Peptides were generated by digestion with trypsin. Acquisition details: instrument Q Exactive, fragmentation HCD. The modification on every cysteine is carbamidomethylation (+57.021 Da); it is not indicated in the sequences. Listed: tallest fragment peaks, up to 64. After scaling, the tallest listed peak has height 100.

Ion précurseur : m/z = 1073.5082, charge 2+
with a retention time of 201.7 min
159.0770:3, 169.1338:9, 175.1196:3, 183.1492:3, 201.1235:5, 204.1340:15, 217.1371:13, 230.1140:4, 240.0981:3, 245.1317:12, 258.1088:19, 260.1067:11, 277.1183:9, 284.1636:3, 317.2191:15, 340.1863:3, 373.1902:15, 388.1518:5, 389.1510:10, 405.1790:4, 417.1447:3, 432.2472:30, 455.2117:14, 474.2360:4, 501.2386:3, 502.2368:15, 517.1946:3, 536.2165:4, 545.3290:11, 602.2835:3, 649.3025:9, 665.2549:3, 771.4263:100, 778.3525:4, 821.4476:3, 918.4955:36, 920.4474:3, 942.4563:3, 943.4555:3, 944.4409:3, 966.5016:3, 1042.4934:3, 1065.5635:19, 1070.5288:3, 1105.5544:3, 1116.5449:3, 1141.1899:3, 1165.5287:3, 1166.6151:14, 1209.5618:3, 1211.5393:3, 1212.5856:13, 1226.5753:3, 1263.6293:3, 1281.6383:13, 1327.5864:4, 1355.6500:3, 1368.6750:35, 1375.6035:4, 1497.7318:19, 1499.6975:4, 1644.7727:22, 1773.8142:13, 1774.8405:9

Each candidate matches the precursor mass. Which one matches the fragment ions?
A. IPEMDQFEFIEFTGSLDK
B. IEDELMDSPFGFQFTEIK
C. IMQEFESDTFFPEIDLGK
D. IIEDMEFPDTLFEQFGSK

C
Matches (b and y ions) = 1 for A, 0 for B, 19 for C and 1 for D.

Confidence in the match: firm, 99%
Fragment matches:
- y2, 204.1340
- y3, 317.2191
- y4, 432.2472
- y5, 545.3290
- y7, 771.4263
- y8, 918.4955
- y9, 1065.5635
- y10, 1166.6151
- y11, 1281.6383
- y12, 1368.6750
- y13, 1497.7318
- y14, 1644.7727
- y15, 1773.8142
- b2, 245.1317
- b3, 373.1902
- b4, 502.2368
- b5, 649.3025
- b6, 778.3525
- b11, 1375.6035
- y11-18, 1263.6293
- y16-18^2, 942.4563
- a2, 217.1371
- a4, 474.2360
- int. QE-28, 230.1140
- int. QE-18, 240.0981
- int. QE, 258.1088
- int. MQ, 260.1067
- int. EF, 277.1183
- int. PEI, 340.1863
- int. MQE, 389.1510
- int. QEF, 405.1790
- int. PEID, 455.2117
- int. MQEF, 536.2165